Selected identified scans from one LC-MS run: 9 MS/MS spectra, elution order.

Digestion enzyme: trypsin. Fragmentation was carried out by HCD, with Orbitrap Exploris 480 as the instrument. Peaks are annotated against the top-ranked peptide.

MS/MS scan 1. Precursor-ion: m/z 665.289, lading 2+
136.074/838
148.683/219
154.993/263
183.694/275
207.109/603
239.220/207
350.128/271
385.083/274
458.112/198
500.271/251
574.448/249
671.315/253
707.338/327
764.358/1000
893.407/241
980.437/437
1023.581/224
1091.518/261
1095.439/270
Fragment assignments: 764.36 y7, 136.07 imm. Y, 207.11 a2, 980.44 y9, 707.34 y6, 350.13 b3, 1095.44 y10, 893.41 y8
Proposed peptide: YADSEGPGYQSR [90%]

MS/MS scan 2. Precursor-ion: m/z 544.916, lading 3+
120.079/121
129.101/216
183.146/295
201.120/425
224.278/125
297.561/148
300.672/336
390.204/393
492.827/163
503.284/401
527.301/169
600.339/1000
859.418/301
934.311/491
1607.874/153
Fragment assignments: 600.34 y5, 934.31 b8, 201.12 internal IS, 503.28 y4, 390.20 y3, 300.67 y5^2
Proposed peptide: KTEDDDDDVPISQR [90%]

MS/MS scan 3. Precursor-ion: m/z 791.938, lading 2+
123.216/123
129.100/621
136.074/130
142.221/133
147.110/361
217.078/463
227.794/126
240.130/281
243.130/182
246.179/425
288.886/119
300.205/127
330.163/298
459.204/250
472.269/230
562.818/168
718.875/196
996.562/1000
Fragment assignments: 996.56 y9, 129.10 y1-18, 217.08 b2, 246.18 y2, 147.11 y1, 330.16 b3, 459.20 b4, 472.27 y4, 718.88 b13^2, 243.13 internal EL
Proposed peptide: SELEKPVKAEPEVK [99%]

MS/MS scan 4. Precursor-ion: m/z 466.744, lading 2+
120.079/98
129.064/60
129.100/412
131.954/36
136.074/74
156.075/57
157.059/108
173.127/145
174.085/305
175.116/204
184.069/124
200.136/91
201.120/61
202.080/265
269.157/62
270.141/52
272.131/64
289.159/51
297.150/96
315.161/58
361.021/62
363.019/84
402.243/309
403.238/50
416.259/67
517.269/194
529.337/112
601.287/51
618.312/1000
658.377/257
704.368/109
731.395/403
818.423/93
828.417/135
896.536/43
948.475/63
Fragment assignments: 618.31 y5, 731.40 y6, 402.24 y3, 174.09 a2, 202.08 b2, 175.12 y1, 517.27 y4, 173.13 internal SI-28, 184.07 b2-18, 297.15 b3-18, 818.42 y7, 272.13 y2-17, 201.12 internal SI, 315.16 b3, 289.16 y2, 601.29 y5-17
Proposed peptide: NSITDLNR [99%]

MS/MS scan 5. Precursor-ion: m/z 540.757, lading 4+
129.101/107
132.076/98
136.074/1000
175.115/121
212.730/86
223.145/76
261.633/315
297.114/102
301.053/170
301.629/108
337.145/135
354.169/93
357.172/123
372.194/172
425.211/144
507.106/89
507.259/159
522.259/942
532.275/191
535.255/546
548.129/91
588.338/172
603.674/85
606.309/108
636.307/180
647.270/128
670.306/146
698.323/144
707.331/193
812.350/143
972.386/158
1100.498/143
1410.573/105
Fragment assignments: 136.07 imm. Y, 522.26 y4, 535.26 b5, 261.63 y4^2, 707.33 y6, 636.31 y5, 372.19 b4, 507.26 a5, 972.39 b8, 425.21 y3, 698.32 b6, 812.35 b7, 1100.50 b9, 175.12 y1, 354.17 y6^2
Proposed peptide: RGASYYNC[+57.0215]KPGAQANPYSR [90%]

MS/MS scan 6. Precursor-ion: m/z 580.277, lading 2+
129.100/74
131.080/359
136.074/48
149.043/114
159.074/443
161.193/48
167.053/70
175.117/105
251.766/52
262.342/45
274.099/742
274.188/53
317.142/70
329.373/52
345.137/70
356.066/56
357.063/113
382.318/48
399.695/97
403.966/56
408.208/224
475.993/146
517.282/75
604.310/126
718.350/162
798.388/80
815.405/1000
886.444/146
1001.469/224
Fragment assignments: 815.41 y7, 274.10 b3, 159.07 b2, 131.08 a2, 408.21 y7^2, 1001.47 y9, 718.35 y6, 886.44 y8, 604.31 y5, 175.12 y1, 399.70 y7-17^2, 798.39 y7-17, 517.28 y4, 317.14 a4, 345.14 b4, 274.19 y2
Proposed peptide: SADAPNSGWVR [99%]

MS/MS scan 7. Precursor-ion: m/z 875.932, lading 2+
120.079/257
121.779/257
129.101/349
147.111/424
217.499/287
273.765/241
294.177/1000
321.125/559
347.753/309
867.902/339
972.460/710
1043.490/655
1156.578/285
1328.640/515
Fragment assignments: 294.18 y2, 972.46 b9, 1043.49 b10, 1328.64 b13, 147.11 y1, 129.10 y1-18, 1156.58 b11, 120.08 imm. F
Proposed peptide: RISQEVSGDALGDEFK [90%]

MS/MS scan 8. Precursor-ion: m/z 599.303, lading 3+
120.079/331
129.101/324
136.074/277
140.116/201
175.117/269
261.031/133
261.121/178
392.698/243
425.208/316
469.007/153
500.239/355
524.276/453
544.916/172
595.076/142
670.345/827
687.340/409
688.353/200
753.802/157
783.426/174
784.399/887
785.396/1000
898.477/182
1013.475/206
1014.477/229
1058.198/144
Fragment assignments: 784.40 y6, 670.35 b6, 524.28 y4, 687.34 y5, 500.24 b4, 425.21 y3, 136.07 imm. Y, 175.12 y1, 392.70 y6^2, 261.12 internal PY, 783.43 b7
Proposed peptide: LRDDIGINDPYVSYR [99%]

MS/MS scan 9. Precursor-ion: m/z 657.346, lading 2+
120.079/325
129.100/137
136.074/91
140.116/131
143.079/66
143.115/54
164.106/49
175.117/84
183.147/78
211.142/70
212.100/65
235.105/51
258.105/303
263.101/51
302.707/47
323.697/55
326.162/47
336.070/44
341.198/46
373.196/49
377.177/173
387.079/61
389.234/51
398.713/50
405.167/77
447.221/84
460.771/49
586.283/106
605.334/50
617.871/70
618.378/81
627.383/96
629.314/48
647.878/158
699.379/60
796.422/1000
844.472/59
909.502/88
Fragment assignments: 796.42 y8, 120.08 imm. F, 258.11 b3, 377.18 a4, 586.28 y6, 909.50 y9, 175.12 y1, 447.22 internal ADFL, 183.15 internal LP-28, 405.17 b4, 211.14 internal LP, 143.08 b2, 212.10 internal GGP, 699.38 y7, 235.11 internal DF-28, 263.10 internal DF, 398.71 y8^2
Proposed peptide: AADFLPLEGGPAR [99%]